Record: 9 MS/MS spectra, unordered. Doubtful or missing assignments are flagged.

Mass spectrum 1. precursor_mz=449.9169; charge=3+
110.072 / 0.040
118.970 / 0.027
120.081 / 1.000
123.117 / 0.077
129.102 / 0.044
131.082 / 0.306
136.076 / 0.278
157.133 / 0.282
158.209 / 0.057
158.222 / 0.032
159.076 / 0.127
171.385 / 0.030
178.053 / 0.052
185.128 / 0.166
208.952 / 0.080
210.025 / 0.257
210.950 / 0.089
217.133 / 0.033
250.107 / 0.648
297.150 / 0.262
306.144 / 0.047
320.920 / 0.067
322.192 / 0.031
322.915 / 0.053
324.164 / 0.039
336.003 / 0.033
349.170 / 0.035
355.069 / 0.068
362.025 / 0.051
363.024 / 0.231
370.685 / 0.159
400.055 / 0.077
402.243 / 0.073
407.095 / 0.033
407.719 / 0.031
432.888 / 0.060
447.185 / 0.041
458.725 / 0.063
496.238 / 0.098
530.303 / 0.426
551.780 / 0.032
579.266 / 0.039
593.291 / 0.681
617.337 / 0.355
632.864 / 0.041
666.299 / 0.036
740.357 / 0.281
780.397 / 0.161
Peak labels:
  402.243 y3
  530.303 y5
  617.337 y6
  780.397 y7
  185.128 b2
  157.133 a2
  136.076 Y immonium
Rank 1: ALIAAQYSGAQVR
Certainty: good, 90%
Elemental formula: C59H98N18O18
Backbone bonds with an ion: 5 of 12
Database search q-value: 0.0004
Protein: Elongation factor 1-gamma (EEF1G, P26641)

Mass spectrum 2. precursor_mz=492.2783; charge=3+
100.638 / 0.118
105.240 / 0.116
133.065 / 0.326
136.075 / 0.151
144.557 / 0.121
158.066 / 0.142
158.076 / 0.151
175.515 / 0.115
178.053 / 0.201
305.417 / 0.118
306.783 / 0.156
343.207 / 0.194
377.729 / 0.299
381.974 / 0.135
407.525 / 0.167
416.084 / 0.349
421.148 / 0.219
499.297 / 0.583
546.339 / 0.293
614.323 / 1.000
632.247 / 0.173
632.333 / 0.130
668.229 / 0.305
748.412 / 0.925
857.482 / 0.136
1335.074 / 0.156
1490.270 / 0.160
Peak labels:
  343.207 y3
  499.297 y5
  614.323 y6
  546.339 b4
  748.412 b6
  136.075 Y immonium
Rank 1: RLLYMAIDGVAPR
Certainty: good, 90%
Elemental formula: C66H111N19O17S
Backbone bonds with an ion: 5 of 12
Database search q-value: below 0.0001
Protein: 5'-3' exoribonuclease 2 (XRN2, Q9H0D6)

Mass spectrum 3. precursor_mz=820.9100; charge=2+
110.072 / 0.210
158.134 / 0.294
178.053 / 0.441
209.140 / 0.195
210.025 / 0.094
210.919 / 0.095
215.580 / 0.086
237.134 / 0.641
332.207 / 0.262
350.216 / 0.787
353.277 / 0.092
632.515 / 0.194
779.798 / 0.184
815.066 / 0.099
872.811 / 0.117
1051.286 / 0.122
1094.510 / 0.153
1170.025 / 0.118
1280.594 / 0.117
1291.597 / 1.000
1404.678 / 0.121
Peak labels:
  1291.597 y11
  1404.678 y12
  237.134 b2
  350.216 b3
  332.207 b3-18
  209.140 a2
  110.072 H immonium
Rank 1: HVIPMNPNTDDLFK
Certainty: tentative, 60%

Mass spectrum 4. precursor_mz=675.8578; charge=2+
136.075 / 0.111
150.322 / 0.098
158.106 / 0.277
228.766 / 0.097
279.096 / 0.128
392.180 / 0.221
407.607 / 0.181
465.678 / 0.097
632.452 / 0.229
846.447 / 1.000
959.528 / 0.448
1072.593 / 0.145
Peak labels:
  846.447 y7
  959.528 y8
  279.096 b2
  392.180 b3
  136.075 Y immonium
Rank 1: YDLLC[+57.0215]LEGLVR
Certainty: good, 90%
Elemental formula: C60H99N15O18S
Backbone bonds with an ion: 3 of 10
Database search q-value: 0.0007
Protein: Phenylalanine--tRNA ligase beta subunit (FARSB, Q9NSD9)

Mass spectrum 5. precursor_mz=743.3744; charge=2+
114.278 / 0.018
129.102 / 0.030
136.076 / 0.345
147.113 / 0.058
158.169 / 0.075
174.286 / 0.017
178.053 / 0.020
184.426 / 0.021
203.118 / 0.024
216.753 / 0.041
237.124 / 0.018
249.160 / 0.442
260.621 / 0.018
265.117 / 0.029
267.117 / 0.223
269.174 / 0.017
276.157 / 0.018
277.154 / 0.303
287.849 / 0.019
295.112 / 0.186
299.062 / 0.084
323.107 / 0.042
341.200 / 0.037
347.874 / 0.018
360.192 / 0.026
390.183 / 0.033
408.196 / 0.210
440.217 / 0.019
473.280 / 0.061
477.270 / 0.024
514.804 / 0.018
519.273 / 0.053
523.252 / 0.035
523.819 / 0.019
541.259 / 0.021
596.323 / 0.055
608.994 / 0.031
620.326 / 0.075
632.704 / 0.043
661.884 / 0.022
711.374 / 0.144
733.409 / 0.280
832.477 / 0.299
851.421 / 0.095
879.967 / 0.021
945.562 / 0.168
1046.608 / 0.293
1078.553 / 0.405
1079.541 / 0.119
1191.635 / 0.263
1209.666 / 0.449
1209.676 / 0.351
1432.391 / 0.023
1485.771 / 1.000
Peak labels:
  147.113 y1
  851.421 y7
  1078.553 y10
  1191.635 y11
  596.323 y11^2
  295.112 b2
  408.196 b3
  129.102 y1-18
  390.183 b3-18
  267.117 a2
  711.374 precursor-64^2
Rank 1: M[+15.9949]FIGGLSWDTSKK
Certainty: good, 90%
Elemental formula: C67H104N16O20S
Backbone bonds with an ion: 4 of 12
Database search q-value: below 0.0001
Protein: Heterogeneous nuclear ribonucleoprotein D-like (HNRNPDL, O14979)

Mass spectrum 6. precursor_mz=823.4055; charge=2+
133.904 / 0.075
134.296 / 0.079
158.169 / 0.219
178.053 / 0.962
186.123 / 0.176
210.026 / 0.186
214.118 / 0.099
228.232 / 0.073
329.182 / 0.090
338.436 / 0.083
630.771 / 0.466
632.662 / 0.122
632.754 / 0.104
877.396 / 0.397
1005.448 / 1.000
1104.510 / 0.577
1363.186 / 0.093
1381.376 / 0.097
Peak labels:
  877.396 y8
  1005.448 y10
  1104.510 y11
  214.118 b2
  186.123 a2
  329.182 int. GTGL
Rank 1: NVGTGLVGAPAC[+57.0215]GDVMK
Certainty: good, 90%
Elemental formula: C68H116N20O23S2
Backbone bonds with an ion: 4 of 16
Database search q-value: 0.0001
Protein: Iron-sulfur cluster assembly enzyme ISCU (ISCU, Q9H1K1)

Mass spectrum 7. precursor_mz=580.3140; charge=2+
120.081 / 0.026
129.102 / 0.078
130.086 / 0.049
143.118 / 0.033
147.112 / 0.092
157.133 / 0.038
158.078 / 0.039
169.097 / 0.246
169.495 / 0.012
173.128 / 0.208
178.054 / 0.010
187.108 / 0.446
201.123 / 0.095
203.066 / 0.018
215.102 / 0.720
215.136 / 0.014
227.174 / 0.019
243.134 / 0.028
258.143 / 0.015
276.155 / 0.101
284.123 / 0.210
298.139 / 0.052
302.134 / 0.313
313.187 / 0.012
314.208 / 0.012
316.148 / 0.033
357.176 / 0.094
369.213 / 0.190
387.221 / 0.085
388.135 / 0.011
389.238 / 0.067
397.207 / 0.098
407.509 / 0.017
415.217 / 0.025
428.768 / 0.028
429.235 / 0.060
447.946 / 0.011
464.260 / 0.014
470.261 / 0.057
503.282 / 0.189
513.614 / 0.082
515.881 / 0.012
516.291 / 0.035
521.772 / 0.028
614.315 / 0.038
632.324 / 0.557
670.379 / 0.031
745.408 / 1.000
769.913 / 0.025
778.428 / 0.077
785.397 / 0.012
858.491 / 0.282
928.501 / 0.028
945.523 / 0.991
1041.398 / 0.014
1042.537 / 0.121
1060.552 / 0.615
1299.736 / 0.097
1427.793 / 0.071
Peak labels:
  147.112 y1
  276.155 y2
  389.238 y3
  503.282 y4
  632.324 y5
  745.408 y6
  858.491 y7
  945.523 y8
  1060.552 y9
  215.102 b2
  302.134 b3
  415.217 b4
  129.102 y1-18
  130.086 y1-17
  258.143 y2-18
  614.315 y5-18
  928.501 y8-17
  464.260 y8-18^2
  1042.537 y9-18
  521.772 y9-18^2
  284.123 b3-18
  397.207 b4-18
  187.108 a2
  387.221 a4
  173.128 int. SL-28
  201.123 int. SL
  203.066 int. DS
  227.174 int. LL
  243.134 int. LE
  298.139 int. DSL-18
  314.208 int. SLL
  316.148 int. DSL
  357.176 int. LEN
  429.235 int. DSLL
  470.261 int. LLEN
Rank 1: VDSLLENLEK
Certainty: firm, 99%
Elemental formula: C50H86N12O19
Backbone bonds with an ion: 9 of 9
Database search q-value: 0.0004

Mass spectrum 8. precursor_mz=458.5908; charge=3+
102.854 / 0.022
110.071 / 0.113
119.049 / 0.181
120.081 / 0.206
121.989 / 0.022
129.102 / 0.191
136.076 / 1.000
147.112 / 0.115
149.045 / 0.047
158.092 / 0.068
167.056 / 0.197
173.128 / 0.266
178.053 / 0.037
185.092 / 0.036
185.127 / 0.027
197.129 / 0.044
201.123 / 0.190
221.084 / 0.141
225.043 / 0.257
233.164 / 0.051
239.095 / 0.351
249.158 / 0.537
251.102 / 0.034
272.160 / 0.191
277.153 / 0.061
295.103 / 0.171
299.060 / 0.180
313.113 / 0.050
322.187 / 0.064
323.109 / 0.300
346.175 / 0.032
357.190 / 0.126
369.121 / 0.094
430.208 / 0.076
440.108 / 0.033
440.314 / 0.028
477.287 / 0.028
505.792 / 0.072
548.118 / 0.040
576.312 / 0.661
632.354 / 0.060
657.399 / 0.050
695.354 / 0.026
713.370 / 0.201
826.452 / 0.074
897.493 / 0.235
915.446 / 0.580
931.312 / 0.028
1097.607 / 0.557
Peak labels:
  147.112 y1
  576.312 y5
  713.370 y6
  357.190 y6^2
  826.452 y7
  897.493 y8
  505.792 y9^2
  1097.607 y10
  277.153 b2
  129.102 y1-18
  346.175 b3-18
  249.158 a2
  173.128 int. SL-28
  185.127 int. LA
  201.123 int. SL
  251.102 int. YS
  272.160 int. SLA
  322.187 int. ALH
  430.208 int. PNAF
  110.071 H immonium
  120.081 F immonium
  136.076 Y immonium
Rank 1: LYSLALHPNAFK
Certainty: firm, 99%
Elemental formula: C66H100N16O16
Backbone bonds with an ion: 7 of 11
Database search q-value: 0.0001
Protein: DNA-dependent protein kinase catalytic subunit (PRKDC, P78527)

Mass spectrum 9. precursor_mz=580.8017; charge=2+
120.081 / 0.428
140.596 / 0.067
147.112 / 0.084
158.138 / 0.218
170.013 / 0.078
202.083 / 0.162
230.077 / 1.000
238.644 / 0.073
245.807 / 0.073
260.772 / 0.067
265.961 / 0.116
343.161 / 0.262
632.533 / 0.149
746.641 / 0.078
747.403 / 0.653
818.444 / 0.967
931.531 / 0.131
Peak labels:
  147.112 y1
  747.403 y6
  818.444 y7
  931.531 y8
  230.077 b2
  343.161 b3
  202.083 a2
Rank 1: NDIAINELMK
Certainty: fair, 80%

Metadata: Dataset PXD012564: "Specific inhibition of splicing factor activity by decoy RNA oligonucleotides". The sample originates from Homo sapiens. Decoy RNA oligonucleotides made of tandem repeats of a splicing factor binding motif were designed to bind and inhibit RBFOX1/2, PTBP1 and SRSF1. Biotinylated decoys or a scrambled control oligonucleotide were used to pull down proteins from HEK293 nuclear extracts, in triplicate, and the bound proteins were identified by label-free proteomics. Digestion: trypsin. Tandem mass spectra were obtained on Q Exactive. The peak lists were processed by MaxQuant, which moves fragments of known charge to their 1+ m/z.